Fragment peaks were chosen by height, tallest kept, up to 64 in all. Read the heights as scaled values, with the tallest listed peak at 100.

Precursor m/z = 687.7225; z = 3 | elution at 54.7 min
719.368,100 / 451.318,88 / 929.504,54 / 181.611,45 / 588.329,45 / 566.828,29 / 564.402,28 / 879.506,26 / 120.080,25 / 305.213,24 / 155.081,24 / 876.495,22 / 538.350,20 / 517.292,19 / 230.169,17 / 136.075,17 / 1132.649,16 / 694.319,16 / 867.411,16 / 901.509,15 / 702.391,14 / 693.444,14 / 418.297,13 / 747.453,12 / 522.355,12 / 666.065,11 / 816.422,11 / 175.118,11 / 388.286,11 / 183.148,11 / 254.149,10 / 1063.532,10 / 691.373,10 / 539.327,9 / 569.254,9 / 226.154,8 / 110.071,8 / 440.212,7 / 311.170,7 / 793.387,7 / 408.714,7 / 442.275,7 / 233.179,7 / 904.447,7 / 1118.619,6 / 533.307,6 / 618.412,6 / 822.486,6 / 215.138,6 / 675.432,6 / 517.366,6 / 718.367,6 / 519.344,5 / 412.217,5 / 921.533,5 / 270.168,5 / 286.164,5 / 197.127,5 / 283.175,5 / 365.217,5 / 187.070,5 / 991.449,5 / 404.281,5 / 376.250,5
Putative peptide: (tmtpro)-PDAMPLPGVGEELK(tmtpro)
Estimated probability: 99%
PTMs: a TMTpro tag on the N-terminus and a TMTpro tag on K14
Elemental formula: C80[13C]14H155N17[15N]4O27S
Cleavages seen: 10 of 13
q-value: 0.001
Taxon: Homo sapiens
Specificity: one end was not made by the enzyme
Labelled peaks: 155.081 internal PG | 187.070 internal DA | 254.149 internal PGV | 305.213 cleaved tag | 311.170 internal PGVG | 365.217 internal PLPG | 440.212 internal PGVGE | 451.318 y1 | 517.292 b2 | 564.402 y2 | 566.828 y8(2+) | 569.254 internal PGVGEE | 588.329 b3 | 675.432 y3-18 | 691.373 a4 | 693.444 y3 | 719.368 b4 | 816.422 b5 | 822.486 y4 | 879.506 y5 | 901.509 a6 | 929.504 b6 | 1132.649 y8

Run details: Taxon: Homo sapiens. The study asks why Merkel cell carcinoma cells are sensitive to PRMT5 inhibition. Cells were treated with a PRMT5 inhibitor for 4, 8 or 12 days and profiled by multiplexed TMT proteomics, alongside CRISPR screening and transcriptome analysis of detained intron splicing. Sample details: material: Merkel cell carcinoma cells. The protease here was trypsin. MS2 spectra: HCD, acquired on Orbitrap Eclipse.